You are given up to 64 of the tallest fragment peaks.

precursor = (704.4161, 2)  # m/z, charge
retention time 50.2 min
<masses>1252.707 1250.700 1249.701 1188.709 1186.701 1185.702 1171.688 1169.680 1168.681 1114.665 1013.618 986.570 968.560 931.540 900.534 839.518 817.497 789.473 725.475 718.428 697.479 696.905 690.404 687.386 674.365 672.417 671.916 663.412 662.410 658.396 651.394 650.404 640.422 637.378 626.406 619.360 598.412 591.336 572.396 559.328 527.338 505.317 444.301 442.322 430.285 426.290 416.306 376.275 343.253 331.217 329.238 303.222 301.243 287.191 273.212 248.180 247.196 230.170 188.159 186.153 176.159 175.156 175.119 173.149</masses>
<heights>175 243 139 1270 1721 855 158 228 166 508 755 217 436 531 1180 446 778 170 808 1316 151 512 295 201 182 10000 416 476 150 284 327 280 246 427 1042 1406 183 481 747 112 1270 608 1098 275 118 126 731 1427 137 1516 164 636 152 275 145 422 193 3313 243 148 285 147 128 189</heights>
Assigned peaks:
y1	376.275
y2	505.317
y3	619.360
y4	718.428
y5	817.497
b1	331.217
b2	444.301
b3	591.336
b4	690.404
b5	789.473
y6-CH4SO	900.534
y7-CH4SO	1013.618
b2-H2O	426.290
b3-CH4SO	527.338
b4-CH4SO	626.406
b5-CH4SO	725.475
b6-CH4SO	839.518
b7-CH4SO	968.560
a1	303.222
a2	416.306
a4	662.410
p-CH4SO^2+	672.417
whole tag	230.170
Leading candidate: (tmt)-TLM(ox)VVNEK(tmt) (0.99)
Chemical formula: C56[13C]8H112N12[15N]2O18S | Mass error: -2.3 ppm | Share of listed intensity explained: 69% | Cleavages seen: 7 of 7 | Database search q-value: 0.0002 | Protein: RH59033p (Marc, Q8SXE5) | Position in protein: 92-99 | Protein's organism: Drosophila melanogaster | Precursor neutral mass: 1406.818 Da | Residues the ladder does not order: none

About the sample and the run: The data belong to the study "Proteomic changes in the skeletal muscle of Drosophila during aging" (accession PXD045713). The sample originates from Drosophila melanogaster. Recorded for this sample: run type: fraction series; strain: w1118; material: thorax (skeletal muscle), male; mixed conditions: age 1 week and 8 weeks; fraction: 1. Digested with trypsin. Instrument: Orbitrap Fusion (fragmentation by HCD).